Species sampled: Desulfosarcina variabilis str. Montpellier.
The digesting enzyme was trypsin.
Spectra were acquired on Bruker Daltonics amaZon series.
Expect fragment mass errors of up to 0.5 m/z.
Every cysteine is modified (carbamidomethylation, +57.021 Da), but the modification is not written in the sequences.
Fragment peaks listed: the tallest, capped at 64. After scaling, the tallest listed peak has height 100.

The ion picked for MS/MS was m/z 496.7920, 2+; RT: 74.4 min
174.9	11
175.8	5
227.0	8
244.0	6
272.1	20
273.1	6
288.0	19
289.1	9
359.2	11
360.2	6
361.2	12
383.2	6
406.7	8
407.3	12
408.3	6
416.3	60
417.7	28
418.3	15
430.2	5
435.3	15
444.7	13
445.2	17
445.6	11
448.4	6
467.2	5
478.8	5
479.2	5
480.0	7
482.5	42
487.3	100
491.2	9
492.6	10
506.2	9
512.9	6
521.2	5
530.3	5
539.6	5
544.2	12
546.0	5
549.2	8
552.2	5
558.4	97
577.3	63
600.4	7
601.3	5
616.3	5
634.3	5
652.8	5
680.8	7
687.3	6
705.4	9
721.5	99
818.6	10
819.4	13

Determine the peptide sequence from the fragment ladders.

The precursor has m/z 496.7920 and charge 2+, which gives a neutral mass of 991.569 Da.

y ladder (C-terminus first), start = water + proton (19.018):
y? 359.2: +340.2 = an unassigned stretch
y? 416.3: +57.1 = G
y? 487.3: +71.0 = A
y? 558.4: +71.1 = A
y? 721.5: +163.1 = Y
How far from the last y ion to MH+? 271.1 = possibly D + R

b ions read from the N-terminal end; the starting point is a proton (1.007):
b? 272.1: +271.1 = possibly D + R
b? 435.3: +163.2 = Y
b? 506.2: +70.9 = A
b? 577.3: +71.1 = A
b? 634.3: +57.0 = G
b? 705.4: +71.1 = A
b? 818.6: +113.2 = L/I
From the last b ion to the whole peptide (MH+, less water): 156.0 = R

Combined: [271.1]YAAGALR. These steps give only the mass of each gap. Read L as L or I.

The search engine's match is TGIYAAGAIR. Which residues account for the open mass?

TGI weighs 271.153, for the gap of 271.1.
Calculated mass 991.545 Da; observed 991.569 Da.

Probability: 99%
Interpreted peaks: 487.3 (y5), 721.5 (y7), 558.4 (y6), 577.3 (b6), 416.3 (y4), 417.7 (y8²⁺), 272.1 (b3), 435.3 (b4), 407.3 (a4), 361.2 (y7²⁺), 359.2 (y3), 818.6 (b9), 506.2 (b5), 705.4 (b8), 634.3 (b7), 616.3 (b7-H2O)